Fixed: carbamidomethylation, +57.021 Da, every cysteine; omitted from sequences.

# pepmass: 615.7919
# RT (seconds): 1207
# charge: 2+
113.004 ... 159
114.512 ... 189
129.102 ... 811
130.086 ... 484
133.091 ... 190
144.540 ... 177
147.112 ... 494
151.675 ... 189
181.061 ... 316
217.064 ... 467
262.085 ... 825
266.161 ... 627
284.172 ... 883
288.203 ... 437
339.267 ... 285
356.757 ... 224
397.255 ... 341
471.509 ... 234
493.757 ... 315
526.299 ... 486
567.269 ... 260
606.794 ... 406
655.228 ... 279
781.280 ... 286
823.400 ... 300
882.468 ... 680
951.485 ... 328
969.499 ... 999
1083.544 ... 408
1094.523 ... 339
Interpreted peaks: 147.112 = y1 +K, 284.172 = y2 +H, 397.255 = y3 +I, 526.299 = y4 +E, 882.468 = y7 +NEI, 969.499 = y8 +S, 1083.544 = y9 +N, 262.085 = b2 +M[Oxidation]N, 129.102 = y1-H2O, 130.086 = y1-NH3, 266.161 = y2-H2O, 951.485 = y8-H2O, 606.794 = p-H2O++
Possible peptides: {"M[Oxidation]NSNEIEIHK": "firm"}
Error: -1.5 ppm
Bond coverage: 7 of 9
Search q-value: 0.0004
From protein: DNA helicase RecQ (Fjoh_0281, A5FNA4)
Protein's organism: Flavobacterium johnsoniae
Precursor neutral mass: 1229.569 Da
Residues the ladder does not order: N4-I6

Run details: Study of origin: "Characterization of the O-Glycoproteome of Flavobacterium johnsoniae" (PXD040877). Species of origin: Flavobacterium johnsoniae UW101. Sample conditions: strain: UW101; extract: SDS-PAGE gel bands, trypsin digest. Enzyme used for proteolysis: trypsin. Instrument used: Orbitrap Fusion Lumos.